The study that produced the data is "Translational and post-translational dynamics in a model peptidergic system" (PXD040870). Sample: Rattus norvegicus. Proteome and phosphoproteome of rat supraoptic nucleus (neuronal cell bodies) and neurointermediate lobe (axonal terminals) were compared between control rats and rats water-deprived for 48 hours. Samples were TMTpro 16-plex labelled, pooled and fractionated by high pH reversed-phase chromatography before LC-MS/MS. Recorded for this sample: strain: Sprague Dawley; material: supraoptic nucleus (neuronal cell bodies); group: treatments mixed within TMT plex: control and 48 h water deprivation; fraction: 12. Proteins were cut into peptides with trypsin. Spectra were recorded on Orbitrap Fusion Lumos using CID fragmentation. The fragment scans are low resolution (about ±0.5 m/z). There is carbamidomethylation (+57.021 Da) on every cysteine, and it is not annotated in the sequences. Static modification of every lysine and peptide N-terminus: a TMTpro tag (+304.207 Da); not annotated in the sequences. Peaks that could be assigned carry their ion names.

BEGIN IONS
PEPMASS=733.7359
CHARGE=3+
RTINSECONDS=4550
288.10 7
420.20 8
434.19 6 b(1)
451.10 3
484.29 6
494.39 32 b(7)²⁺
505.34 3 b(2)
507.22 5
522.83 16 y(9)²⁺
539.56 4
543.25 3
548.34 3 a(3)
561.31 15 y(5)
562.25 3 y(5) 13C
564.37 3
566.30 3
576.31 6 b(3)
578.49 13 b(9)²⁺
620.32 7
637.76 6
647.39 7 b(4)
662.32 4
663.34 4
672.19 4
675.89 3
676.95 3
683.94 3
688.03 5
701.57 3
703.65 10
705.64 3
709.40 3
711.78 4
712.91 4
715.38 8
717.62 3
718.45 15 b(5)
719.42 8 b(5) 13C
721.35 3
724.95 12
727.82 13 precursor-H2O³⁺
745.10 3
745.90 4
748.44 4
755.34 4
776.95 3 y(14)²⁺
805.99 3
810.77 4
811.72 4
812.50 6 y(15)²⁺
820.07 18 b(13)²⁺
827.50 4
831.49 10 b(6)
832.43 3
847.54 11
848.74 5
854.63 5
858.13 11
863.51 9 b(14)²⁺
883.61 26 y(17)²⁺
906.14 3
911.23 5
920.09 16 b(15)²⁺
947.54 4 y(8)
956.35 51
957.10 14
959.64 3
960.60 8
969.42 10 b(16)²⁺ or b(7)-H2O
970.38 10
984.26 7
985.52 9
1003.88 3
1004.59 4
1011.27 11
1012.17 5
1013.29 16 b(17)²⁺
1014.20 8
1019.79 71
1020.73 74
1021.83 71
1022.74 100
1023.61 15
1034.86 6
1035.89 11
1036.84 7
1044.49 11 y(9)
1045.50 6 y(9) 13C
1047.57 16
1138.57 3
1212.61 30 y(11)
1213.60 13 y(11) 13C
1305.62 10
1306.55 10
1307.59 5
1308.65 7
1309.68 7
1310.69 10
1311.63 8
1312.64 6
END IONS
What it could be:
* EAAAALRPAPPCESLVSR	high
Modified residues: only the fixed ones
Calculated mass: 2198.1802 Da
Error: +2.6 ppm
Intensity explained: 29%
Taxon: Rattus norvegicus
Order not shown by the fragments: P8-A9, P11-E13, V16-S17